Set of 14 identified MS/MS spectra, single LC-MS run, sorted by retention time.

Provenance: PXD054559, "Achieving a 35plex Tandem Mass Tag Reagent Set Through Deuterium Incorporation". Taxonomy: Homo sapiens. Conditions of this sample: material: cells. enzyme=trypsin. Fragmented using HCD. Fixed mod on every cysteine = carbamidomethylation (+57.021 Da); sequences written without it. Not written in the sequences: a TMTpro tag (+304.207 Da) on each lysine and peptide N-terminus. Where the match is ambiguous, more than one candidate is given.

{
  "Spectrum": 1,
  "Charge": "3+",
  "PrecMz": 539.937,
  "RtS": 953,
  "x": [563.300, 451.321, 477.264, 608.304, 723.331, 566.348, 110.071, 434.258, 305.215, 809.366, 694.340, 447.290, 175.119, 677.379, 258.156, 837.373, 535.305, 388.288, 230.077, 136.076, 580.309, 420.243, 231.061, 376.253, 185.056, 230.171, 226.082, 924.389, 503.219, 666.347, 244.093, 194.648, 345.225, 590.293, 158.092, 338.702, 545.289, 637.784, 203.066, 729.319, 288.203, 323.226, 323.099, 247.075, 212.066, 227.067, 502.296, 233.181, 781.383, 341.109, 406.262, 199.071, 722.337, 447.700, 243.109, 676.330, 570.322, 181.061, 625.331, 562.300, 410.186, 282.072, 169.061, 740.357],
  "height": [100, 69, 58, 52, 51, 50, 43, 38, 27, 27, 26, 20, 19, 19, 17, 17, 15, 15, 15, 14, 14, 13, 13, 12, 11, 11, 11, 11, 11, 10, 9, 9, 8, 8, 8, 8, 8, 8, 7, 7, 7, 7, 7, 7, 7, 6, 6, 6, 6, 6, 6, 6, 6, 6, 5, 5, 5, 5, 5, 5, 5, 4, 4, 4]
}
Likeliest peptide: EEMDDQDK, probability 0.99
PTMs: only the fixed ones; Molecular formula: C54[13C]14H110N12[15N]4O26S; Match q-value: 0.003; Taxon: Homo sapiens; Measured neutral mass: 1616.789 Da
Explained peaks:
563.300  b2
451.321  y1
566.348  y2
434.258  b1
305.215  whole tag
809.366  b4
694.340  b3
677.379  y3-NH3
535.305  a2
924.389  b5
666.347  a3
338.702  y3-H2O²⁺
545.289  b2-H2O
406.262  a1
676.330  b3-H2O

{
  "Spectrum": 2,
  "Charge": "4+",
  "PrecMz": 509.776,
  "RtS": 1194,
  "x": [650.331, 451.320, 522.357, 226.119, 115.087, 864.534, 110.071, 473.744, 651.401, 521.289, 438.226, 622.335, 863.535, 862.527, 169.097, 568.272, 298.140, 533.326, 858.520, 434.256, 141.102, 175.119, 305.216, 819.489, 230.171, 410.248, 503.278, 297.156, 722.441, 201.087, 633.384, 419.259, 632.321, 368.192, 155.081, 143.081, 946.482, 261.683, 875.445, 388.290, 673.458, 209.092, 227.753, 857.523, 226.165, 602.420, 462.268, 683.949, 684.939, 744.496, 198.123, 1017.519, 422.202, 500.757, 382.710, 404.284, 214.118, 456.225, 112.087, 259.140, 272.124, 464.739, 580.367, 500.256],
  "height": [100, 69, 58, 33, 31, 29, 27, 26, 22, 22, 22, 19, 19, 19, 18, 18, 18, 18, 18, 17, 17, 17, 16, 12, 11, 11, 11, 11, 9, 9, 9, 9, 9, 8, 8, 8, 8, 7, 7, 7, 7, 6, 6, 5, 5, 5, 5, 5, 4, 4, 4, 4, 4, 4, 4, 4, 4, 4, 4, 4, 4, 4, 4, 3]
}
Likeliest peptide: ESEPQAAAEPAEAK, probability 0.99
PTMs: only the fixed ones; Molecular formula: C75[13C]14H144N18[15N]4O31; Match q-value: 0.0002; Taxon: Homo sapiens; Measured neutral mass: 2035.075 Da
Explained peaks:
650.331  b3
451.320  y1
522.357  y2
226.119  internal PQ
115.087  internal AA-CO
651.401  y3
521.289  b2
622.335  a3
169.097  internal PA
568.272  internal PQAAAE
298.140  internal AEP
434.256  b1
141.102  internal PA-CO
305.216  whole tag
819.489  y5
410.248  y5²⁺
503.278  b2-H2O
297.156  internal PQA
722.441  y4
201.087  internal AE
633.384  y3-H2O
632.321  b3-H2O
368.192  internal PQAA
143.081  internal AA
946.482  b6
261.683  y2²⁺
875.445  b5
226.165  y1²⁺
198.123  internal PQ-CO
1017.519  b7
214.118  internal AAA
272.124  internal AAE

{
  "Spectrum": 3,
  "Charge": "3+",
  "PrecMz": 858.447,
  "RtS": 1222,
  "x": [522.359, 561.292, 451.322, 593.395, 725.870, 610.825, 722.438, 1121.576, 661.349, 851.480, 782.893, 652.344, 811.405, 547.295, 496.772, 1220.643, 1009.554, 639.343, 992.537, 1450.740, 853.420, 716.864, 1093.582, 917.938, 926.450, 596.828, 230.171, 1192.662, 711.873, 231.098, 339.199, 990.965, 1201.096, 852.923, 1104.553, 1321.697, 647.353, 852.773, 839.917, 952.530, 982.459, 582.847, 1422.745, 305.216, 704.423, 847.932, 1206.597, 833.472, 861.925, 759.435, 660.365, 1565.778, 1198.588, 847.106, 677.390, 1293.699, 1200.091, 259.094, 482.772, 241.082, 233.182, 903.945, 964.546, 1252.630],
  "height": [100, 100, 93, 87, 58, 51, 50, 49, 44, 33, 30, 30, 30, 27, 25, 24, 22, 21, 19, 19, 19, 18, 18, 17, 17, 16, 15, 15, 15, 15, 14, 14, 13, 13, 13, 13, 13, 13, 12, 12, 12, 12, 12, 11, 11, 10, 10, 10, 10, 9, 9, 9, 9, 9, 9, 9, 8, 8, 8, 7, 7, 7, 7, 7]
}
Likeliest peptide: RSEVSEEVTENGTEEAAK, probability 0.99
PTMs: only the fixed ones; Molecular formula: C94[13C]14H179N25[15N]4O42; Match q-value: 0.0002; Taxon: Homo sapiens; Measured neutral mass: 2572.319 Da
Explained peaks:
522.359  y2
561.292  b7²⁺
451.322  y1
593.395  y3
725.870  b10²⁺
610.825  b8²⁺
722.438  y4
1121.576  b7
661.349  b9²⁺
851.480  y5
782.893  b11²⁺
652.344  b9-H2O²⁺
811.405  b12²⁺
496.772  b6²⁺
1220.643  b8
1009.554  y7
992.537  b6
1450.740  b10
853.420  b13-NH3²⁺
716.864  b10-H2O²⁺
1093.582  a7
917.938  b14-NH3²⁺
926.450  b14²⁺
231.098  internal TE
339.199  b3²⁺
990.965  b15²⁺
852.923  b13-H2O²⁺
1104.553  b7-NH3
1321.697  b9
852.773  precursor-NH3³⁺
952.530  y6
982.459  b15-NH3²⁺
1422.745  a10
305.216  whole tag
704.423  y4-H2O
833.472  y5-H2O
861.925  b13²⁺
759.435  b4-NH3
660.365  b3-NH3
677.390  b3
1293.699  a9
259.094  internal EE
241.082  internal EE-H2O
964.546  a6
1252.630  y9

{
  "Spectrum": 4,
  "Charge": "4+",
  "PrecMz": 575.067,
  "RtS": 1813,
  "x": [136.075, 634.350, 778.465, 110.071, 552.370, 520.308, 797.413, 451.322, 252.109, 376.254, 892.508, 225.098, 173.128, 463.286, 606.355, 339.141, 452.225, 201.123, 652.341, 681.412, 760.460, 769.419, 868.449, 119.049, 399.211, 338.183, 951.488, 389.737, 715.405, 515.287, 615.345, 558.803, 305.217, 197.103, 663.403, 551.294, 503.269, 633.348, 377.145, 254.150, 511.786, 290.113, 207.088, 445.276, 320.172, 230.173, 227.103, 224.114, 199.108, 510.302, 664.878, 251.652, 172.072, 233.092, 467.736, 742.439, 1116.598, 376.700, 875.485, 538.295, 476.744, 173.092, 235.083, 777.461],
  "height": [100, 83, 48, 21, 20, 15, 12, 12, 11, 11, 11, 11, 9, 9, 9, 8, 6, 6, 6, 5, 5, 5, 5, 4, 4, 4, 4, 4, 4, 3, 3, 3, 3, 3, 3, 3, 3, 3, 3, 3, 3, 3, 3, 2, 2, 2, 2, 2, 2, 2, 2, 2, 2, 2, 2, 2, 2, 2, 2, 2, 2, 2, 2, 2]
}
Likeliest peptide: ASGNYATVISHNPETK, probability 0.99
PTMs: only the fixed ones; Molecular formula: C88[13C]14H163N23[15N]4O32; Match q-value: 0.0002; Taxon: Homo sapiens; Measured neutral mass: 2296.239 Da
Explained peaks:
136.075  imm. Y
634.350  b4
778.465  y4
110.071  imm. H
552.370  y2
520.308  b3
797.413  b5
451.322  y1
252.109  internal HN
376.254  b1
892.508  y5
225.098  internal SH
173.128  internal TV-CO
463.286  b2
606.355  a4
339.141  internal SHN
452.225  internal ISHN
201.123  internal TV
681.412  y3
760.460  y4-H2O
769.419  a5
868.449  b6
338.183  internal ISH
951.488  b7-H2O
389.737  y4²⁺
715.405  y10²⁺
515.287  y6²⁺
615.345  y8²⁺
558.803  y7²⁺
305.217  whole tag
197.103  internal SH-CO
663.403  y3-H2O
207.088  internal SH-H2O
445.276  b2-H2O
320.172  internal ISH-H2O
227.103  internal PE
224.114  internal HN-CO
199.108  internal PE-CO
664.878  y9²⁺
172.072  internal GN
1116.598  y7
875.485  y5-NH3
173.092  internal AT

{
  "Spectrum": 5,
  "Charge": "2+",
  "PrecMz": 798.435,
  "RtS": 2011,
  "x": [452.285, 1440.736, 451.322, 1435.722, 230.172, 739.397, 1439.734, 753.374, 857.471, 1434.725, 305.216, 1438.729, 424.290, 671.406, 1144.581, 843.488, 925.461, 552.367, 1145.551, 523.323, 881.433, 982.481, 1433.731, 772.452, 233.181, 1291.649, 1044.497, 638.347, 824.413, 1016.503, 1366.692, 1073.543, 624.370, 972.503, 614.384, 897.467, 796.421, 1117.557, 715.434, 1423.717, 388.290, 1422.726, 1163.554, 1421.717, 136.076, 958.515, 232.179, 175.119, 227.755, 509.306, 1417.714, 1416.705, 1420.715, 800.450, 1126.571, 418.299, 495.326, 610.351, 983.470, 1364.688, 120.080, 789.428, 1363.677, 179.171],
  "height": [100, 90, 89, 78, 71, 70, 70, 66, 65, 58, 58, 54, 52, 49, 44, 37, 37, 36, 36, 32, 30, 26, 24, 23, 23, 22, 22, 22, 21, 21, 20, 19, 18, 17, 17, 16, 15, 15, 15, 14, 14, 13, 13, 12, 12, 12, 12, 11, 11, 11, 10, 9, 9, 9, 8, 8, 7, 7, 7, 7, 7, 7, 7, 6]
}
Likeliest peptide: FGEDAGYTK, probability 0.99
PTMs: only the fixed ones; Molecular formula: C60[13C]14H112N12[15N]4O22; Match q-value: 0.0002; Taxon: Homo sapiens; Measured neutral mass: 1594.855 Da
Explained peaks:
452.285  b1
451.322  y1
753.374  b4
305.216  whole tag
424.290  a1
1144.581  y8
843.488  y5
552.367  y2
1145.551  b8
881.433  b6
772.452  y4
1044.497  b7
638.347  b3
824.413  b5
1016.503  a7
715.434  y3
136.076  imm. Y
958.515  y6
509.306  b2
1126.571  y8-H2O
610.351  a3
120.080  imm. F
789.428  precursor-H2O²⁺
Probable co-eluting peptide: FATDGEGYK [z=2] - b2 523.323, y2 614.384, b3 624.370, y3 671.406, b4 739.397, b5 796.421, y4 800.450, y5 857.471, b6 925.461, y6 972.503, b7 982.481, y7 1073.543

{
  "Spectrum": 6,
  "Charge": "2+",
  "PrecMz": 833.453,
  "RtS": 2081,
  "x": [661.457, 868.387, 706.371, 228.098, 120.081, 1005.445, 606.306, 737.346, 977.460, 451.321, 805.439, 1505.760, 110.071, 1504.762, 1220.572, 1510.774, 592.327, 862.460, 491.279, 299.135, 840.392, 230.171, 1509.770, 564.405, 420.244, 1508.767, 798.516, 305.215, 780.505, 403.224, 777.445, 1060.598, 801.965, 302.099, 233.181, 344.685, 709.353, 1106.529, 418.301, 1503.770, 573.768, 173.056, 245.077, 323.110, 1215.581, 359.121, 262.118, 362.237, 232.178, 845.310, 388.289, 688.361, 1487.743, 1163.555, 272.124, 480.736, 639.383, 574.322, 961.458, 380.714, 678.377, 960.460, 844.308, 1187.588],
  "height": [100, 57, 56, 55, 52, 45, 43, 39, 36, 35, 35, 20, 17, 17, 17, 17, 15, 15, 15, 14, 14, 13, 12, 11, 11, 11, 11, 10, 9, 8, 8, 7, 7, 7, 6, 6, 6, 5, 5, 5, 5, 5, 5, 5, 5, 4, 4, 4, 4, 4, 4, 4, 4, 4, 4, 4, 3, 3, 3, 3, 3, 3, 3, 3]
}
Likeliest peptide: GEDMMHPLK, probability 0.99
PTMs: only the fixed ones; Molecular formula: C60[13C]14H122N14[15N]4O20S2; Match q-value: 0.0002; Taxon: Homo sapiens; Measured neutral mass: 1664.891 Da
Explained peaks:
661.457  y3
868.387  b5
1005.445  b6
606.306  b3
737.346  b4
451.321  y1
110.071  imm. H
491.279  b2
840.392  a5
564.405  y2
798.516  y4
305.215  whole tag
780.505  y4-H2O
1060.598  y6
709.353  a4
245.077  internal ED
1215.581  b8
362.237  b1
1187.588  a8

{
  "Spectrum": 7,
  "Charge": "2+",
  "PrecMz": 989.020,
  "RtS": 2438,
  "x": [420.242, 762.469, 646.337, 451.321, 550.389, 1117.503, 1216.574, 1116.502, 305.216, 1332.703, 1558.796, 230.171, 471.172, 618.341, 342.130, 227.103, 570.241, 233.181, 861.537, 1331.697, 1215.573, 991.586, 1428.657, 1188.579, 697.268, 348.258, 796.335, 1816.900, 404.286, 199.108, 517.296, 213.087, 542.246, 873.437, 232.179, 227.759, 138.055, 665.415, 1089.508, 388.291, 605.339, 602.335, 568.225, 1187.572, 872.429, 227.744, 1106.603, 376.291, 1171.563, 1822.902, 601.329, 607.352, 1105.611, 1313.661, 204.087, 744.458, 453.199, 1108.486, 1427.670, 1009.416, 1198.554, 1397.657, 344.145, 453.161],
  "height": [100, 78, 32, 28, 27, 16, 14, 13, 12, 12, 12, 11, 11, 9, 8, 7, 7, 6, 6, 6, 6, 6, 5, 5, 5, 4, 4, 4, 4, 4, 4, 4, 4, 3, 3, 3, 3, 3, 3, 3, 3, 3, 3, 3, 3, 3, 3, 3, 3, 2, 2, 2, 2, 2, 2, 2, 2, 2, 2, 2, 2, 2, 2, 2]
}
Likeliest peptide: DPEPEDEVPDVK, probability 0.99
PTMs: only the fixed ones; Molecular formula: C74[13C]14H139N15[15N]4O31; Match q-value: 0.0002; Taxon: Homo sapiens; Measured neutral mass: 1976.025 Da
Explained peaks:
420.242  b1
762.469  y4
646.337  b3
451.321  y1
550.389  y2
1117.503  b7 isotope
1116.502  b7
305.216  whole tag
471.172  internal EPED
618.341  a3
342.130  internal PED
227.103  internal PE
570.241  internal PEDEV
861.537  y5
1331.697  y9
1215.573  b8
697.268  internal PEPEDE
199.108  internal PE-CO
517.296  b2
213.087  internal PD
665.415  y3
568.225  internal PEPED
1187.572  a8
872.429  b5
1105.611  y7
744.458  y4-H2O
453.199  internal PEPE
344.145  internal DEV

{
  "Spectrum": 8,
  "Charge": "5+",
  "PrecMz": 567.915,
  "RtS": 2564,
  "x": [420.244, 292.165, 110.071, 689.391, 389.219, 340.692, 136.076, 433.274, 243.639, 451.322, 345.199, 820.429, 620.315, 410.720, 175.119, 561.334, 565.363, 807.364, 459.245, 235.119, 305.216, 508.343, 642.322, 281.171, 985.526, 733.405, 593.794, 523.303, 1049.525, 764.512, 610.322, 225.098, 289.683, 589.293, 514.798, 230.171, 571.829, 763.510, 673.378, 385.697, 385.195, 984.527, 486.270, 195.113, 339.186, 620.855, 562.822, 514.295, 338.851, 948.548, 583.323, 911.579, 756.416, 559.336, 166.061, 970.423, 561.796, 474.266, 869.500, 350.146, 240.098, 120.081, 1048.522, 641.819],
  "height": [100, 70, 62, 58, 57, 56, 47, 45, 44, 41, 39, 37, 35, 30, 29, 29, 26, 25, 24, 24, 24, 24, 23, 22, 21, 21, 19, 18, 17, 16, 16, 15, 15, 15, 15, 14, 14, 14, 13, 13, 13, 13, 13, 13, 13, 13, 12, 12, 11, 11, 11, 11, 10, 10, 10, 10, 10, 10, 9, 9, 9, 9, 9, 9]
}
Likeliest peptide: QQQMPPPPPPPPPPPPAGGTGGK, probability 0.90
PTMs: only the fixed ones; Molecular formula: C117[13C]14H205N29[15N]4O34S; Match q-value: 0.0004; Taxon: Homo sapiens; Measured neutral mass: 2834.539 Da
Explained peaks:
292.165  internal PPP
689.391  b3
389.219  internal PPPP
433.274  b1
451.322  y1
820.429  b4
561.334  b2
565.363  y3
305.216  whole tag
508.343  y2
523.303  y9²⁺
514.798  y9-H2O²⁺ isotope
571.829  y10²⁺
486.270  internal PPPPP
562.822  y10-H2O²⁺
514.295  y9-H2O²⁺
948.548  y8
583.323  internal PPPPPP

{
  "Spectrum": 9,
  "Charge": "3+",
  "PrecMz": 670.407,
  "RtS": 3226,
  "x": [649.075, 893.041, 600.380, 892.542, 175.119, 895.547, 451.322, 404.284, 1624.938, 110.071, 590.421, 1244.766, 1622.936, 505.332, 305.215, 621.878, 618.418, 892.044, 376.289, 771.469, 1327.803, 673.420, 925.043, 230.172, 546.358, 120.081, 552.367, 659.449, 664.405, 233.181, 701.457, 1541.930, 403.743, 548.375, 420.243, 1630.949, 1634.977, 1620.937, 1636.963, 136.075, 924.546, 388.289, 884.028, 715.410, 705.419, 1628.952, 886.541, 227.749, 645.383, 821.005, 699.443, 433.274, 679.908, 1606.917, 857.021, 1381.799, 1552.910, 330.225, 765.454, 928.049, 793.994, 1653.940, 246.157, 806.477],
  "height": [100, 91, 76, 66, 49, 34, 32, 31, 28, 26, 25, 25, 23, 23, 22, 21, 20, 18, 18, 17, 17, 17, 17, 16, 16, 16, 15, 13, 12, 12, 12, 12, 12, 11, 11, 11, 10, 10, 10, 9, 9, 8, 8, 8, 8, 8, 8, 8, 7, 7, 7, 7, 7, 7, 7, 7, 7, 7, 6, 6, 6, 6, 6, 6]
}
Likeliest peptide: VTIM[Oxidation]PKDIQLAR, probability 0.99
PTMs: oxidation on M4; Molecular formula: C77[13C]14H159N19[15N]4O24S; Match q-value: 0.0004; Measured neutral mass: 2008.199 Da
Explained peaks:
649.075  precursor-CH4SO³⁺
600.380  y5
175.119  y1
404.284  b1
590.421  a3
1244.766  y8
505.332  b2
305.215  whole tag
618.418  b3
376.289  a1
1327.803  y9-CH4SO
664.405  precursor-H2O³⁺
701.457  b4-CH4SO
1541.930  y11-CH4SO
715.410  y6
705.419  b7²⁺
765.454  b4
246.157  y2

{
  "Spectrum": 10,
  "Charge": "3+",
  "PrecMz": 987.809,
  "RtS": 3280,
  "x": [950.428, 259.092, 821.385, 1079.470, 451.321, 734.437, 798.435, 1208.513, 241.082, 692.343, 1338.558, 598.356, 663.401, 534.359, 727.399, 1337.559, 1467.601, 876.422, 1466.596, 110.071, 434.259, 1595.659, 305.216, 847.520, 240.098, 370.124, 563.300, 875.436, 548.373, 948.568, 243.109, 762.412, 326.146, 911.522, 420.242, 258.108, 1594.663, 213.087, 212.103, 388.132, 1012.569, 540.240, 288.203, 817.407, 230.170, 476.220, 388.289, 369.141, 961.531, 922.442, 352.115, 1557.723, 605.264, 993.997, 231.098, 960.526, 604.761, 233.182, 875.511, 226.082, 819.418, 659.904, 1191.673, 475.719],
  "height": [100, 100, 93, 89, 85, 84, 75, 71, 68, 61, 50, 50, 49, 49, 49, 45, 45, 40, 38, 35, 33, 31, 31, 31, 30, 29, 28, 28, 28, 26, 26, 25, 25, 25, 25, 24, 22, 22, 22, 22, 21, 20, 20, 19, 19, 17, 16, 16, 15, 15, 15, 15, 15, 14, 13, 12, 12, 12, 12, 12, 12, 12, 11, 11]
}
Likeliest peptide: EEEEEEEEEQLNQTLAEM[Oxidation]K, probability 0.99
PTMs: oxidation on M18; Molecular formula: C110[13C]14H199N25[15N]4O51S; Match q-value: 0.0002; Taxon: Homo sapiens; Measured neutral mass: 2960.405 Da
Explained peaks:
950.428  b5
259.092  internal EE
821.385  b4
1079.470  b6
451.321  y1
734.437  y4-CH4SO
798.435  y4
1208.513  b7
241.082  internal EE-H2O
692.343  b3
1338.558  b8 isotope
598.356  y2
663.401  y3-CH4SO
534.359  y2-CH4SO
727.399  y3
1337.559  b8
1467.601  b9 isotope
1466.596  b9
434.259  b1
1595.659  b10 isotope
305.216  whole tag
847.520  y5-CH4SO
240.098  internal EQ-H2O
370.124  internal EEE-H2O
563.300  b2
948.568  y6-CH4SO
243.109  internal NQ
911.522  y5
258.108  internal EQ
1594.663  b10
388.132  internal EEE
1012.569  y6
231.098  internal EE-CO

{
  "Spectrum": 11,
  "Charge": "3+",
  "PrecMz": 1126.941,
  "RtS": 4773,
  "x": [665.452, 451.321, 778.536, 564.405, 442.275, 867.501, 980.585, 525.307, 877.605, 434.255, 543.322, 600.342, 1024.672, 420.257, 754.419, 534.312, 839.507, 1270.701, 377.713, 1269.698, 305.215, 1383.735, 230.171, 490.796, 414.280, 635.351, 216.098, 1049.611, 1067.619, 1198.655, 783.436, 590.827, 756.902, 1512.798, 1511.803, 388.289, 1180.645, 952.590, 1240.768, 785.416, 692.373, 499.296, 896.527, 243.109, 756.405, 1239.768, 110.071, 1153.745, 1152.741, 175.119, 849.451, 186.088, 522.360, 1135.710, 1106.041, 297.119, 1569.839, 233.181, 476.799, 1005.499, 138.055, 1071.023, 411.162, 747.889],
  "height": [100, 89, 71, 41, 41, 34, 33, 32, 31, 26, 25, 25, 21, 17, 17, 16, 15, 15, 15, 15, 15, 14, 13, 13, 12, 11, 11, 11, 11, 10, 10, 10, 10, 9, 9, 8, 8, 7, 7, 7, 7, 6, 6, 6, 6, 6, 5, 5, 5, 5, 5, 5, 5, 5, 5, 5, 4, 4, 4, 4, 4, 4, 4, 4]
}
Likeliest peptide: HTGPGLLSMANQGQNTNNSQFVITLK, probability 0.99
PTMs: only the fixed ones; Molecular formula: C134[13C]14H242N38[15N]4O45S; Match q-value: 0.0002; Taxon: Homo sapiens; Measured neutral mass: 3377.801 Da
Explained peaks:
665.452  y3
451.321  y1
778.536  y4
564.405  y2
442.275  b1
867.501  b6
980.585  b7
525.307  b2-H2O
877.605  y5
434.255  b6²⁺
543.322  b2
600.342  b3
1024.672  y6
754.419  b5
534.312  b8²⁺
839.507  a6
1270.701  b10 isotope
377.713  b5²⁺
1269.698  b10
305.215  whole tag
1383.735  b11
490.796  b7²⁺
414.280  a1
635.351  b10²⁺
216.098  internal NT
1049.611  b8-H2O
1067.619  b8
1198.655  b9
590.827  b9-H2O²⁺
756.902  b12²⁺ isotope
1512.798  b12 isotope
1511.803  b12
1180.645  b9-H2O
952.590  a7
1240.768  y8 isotope
692.373  b11²⁺
243.109  internal NQ
756.405  b12²⁺
1239.768  y8
110.071  imm. H
1153.745  y7 isotope
1152.741  y7
186.088  internal AN
1135.710  y7-NH3
747.889  b12-NH3²⁺

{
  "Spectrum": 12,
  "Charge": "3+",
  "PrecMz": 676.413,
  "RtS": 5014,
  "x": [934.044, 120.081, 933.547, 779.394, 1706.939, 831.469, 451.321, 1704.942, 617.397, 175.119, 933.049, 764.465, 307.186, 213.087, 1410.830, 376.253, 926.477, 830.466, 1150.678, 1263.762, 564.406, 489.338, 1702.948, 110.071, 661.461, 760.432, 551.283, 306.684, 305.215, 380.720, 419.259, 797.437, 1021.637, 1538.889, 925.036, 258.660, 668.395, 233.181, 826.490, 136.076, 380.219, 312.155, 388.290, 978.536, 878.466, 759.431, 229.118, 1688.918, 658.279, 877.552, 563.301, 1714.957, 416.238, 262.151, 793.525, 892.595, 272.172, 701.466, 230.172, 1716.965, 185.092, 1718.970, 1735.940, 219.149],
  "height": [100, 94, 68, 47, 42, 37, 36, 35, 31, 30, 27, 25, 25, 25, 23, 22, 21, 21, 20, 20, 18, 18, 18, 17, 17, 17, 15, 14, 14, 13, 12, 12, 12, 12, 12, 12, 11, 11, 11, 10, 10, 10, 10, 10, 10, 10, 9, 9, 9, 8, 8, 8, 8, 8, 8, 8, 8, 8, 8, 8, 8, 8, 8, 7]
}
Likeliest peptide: ALQFLEEVKVSR, probability 0.99
PTMs: only the fixed ones; Molecular formula: C80[13C]14H157N19[15N]4O25; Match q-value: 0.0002; Taxon: Homo sapiens; Measured neutral mass: 2026.217 Da
Explained peaks:
120.081  imm. F
617.397  b3
175.119  y1
764.465  b4
1410.830  y9
376.253  b1
1150.678  y7
1263.762  y8
489.338  b2
305.215  whole tag
1021.637  y6
1538.889  y10
826.490  y11²⁺
877.552  b5
262.151  y2
793.525  y4
892.595  y5

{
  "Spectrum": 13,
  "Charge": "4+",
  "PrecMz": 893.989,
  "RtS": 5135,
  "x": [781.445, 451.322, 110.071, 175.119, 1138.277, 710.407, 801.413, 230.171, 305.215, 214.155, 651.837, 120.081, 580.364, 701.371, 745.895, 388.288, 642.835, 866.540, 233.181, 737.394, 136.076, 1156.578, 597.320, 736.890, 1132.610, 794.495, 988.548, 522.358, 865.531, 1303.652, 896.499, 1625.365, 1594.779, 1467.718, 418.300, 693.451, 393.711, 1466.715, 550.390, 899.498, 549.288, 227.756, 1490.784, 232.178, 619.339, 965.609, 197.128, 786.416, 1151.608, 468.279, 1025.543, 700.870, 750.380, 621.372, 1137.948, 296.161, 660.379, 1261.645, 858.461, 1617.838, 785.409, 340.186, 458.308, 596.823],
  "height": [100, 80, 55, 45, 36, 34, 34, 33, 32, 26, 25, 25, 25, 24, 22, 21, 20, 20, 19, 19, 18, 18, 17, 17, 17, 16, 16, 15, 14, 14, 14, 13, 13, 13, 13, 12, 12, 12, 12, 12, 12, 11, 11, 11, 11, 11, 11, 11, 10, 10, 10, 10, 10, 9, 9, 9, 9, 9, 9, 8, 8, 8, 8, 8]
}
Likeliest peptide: NAEMHKNKLQYFMEQFYGIIR, probability 0.99
PTMs: only the fixed ones; Molecular formula: C145[13C]21H257N35[15N]6O41S2; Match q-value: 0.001; Taxon: Homo sapiens; Measured neutral mass: 3571.927 Da
Explained peaks:
110.071  imm. H
175.119  y1
305.215  whole tag
120.081  imm. F
136.076  imm. Y
1156.578  y9
1303.652  y10
896.499  y7
1594.779  y12
1467.718  y11 isotope
1466.715  y11
619.339  b3
1025.543  y8
750.380  b4
621.372  y5
660.379  b6²⁺
458.308  y4

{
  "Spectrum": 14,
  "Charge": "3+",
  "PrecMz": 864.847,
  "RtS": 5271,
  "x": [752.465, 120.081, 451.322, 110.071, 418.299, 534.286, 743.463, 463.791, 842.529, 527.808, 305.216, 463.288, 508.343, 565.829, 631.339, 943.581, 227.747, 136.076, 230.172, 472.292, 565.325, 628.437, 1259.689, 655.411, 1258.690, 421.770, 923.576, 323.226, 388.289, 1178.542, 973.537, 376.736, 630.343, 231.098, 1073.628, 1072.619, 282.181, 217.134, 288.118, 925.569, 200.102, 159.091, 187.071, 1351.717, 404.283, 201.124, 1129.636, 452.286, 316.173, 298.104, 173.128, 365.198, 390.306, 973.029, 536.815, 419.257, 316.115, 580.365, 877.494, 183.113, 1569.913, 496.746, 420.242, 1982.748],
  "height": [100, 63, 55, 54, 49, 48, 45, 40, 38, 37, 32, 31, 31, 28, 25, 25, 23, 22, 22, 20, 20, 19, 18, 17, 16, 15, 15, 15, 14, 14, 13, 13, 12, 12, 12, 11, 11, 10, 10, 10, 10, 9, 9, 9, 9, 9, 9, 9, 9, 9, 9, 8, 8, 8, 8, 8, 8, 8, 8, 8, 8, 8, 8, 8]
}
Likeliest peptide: LPIDVTEGEVISLGLPFGK, probability 0.99
PTMs: only the fixed ones; Molecular formula: C108[13C]14H200N22[15N]4O34; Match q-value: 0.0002; Taxon: Homo sapiens; Measured neutral mass: 2591.519 Da
Explained peaks:
752.465  y4
120.081  imm. F
451.322  y1
418.299  b1
743.463  b4
842.529  b5
305.216  whole tag
508.343  y2
943.581  b6
628.437  b3
1259.689  b9 isotope
655.411  y3
1258.690  b9
376.736  y4²⁺
231.098  internal TE
1073.628  b7 isotope
1072.619  b7
288.118  internal TEG
925.569  b6-H2O
187.071  internal EG
201.124  internal VT
1129.636  b8
298.104  internal EGE-H2O
173.128  internal VT-CO
390.306  a1
316.115  internal EGE
183.113  internal VT-H2O